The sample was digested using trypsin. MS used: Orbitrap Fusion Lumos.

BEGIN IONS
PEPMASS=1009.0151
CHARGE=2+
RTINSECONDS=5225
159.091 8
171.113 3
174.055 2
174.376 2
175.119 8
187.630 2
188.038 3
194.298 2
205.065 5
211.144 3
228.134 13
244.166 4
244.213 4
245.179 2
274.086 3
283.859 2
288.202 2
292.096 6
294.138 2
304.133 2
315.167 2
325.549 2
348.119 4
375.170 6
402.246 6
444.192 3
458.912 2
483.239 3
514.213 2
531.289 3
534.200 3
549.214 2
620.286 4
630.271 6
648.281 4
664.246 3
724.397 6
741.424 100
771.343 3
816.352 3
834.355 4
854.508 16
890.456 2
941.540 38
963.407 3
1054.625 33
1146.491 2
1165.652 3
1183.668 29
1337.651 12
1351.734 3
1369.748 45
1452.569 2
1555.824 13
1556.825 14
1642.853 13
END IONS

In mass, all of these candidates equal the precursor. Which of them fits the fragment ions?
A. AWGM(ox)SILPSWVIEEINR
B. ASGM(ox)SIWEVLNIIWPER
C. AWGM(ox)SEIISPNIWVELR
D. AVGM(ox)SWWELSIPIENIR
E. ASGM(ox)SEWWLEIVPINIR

D - AVGM(ox)SWWELSIPIENIR.

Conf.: 0.99
Peaks accounted for:
741.424: y6
1369.748: y11
941.540: y8
1054.625: y9
1183.668: y10
854.508: y7
1556.825: y12 M+1
228.134: b3
1642.853: y13
1555.824: y12
159.091: imm. W
175.119: y1
375.170: b4
630.271: b6-H2O
292.096: int GM(ox)S
402.246: y3
724.397: y6-NH3
205.065: int GM(ox)
620.286: a6
834.355: b7
648.281: b6
1351.734: y11-H2O
531.289: y4
816.352: b7-H2O
274.086: int GM(ox)S-H2O
211.144: int IP
444.192: b5-H2O
1165.652: y10-H2O
963.407: b8
171.113: b2
288.202: y2
304.133: int VGM(ox)